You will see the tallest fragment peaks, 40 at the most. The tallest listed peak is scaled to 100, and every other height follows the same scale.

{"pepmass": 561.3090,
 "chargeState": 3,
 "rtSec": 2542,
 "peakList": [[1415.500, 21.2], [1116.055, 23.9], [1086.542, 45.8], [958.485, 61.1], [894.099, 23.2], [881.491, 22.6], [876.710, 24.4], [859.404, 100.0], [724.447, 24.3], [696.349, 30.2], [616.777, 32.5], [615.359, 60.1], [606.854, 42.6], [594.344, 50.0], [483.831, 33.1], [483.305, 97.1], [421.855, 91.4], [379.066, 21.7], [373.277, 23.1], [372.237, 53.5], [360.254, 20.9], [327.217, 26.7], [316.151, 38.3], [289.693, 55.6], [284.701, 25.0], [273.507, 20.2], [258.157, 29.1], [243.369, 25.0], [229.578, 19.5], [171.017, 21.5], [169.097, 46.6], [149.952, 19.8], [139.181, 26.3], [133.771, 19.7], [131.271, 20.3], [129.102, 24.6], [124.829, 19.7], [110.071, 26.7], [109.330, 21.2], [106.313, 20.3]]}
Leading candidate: RTPKIQVYSRHPAE, 0.99
Monoisotopic mass: 1680.9060 Da
Mass error: -0.5 ppm
Explained intensity: 49%
Bonds covered: 8 of 13
Protein: Beta-2-microglobulin (B2M, P61769)
Location: 23-36
Fragment ions: y7 859.404 | b4 483.305 | y8 958.485 | b10 2+ 615.359 | b5-H2O 2+ 289.693 | int. PA 169.097 | y9 1086.542 | b10-NH3 2+ 606.854 | y3 316.151 | y6 696.349 | b2 258.157 | Imm-H 110.071 | a3 327.217 | b6 724.447

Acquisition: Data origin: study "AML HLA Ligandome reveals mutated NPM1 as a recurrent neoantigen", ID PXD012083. Biological source: Homo sapiens. The workflow contained no protease digestion step. The technique used to fragment the peptides was HCD.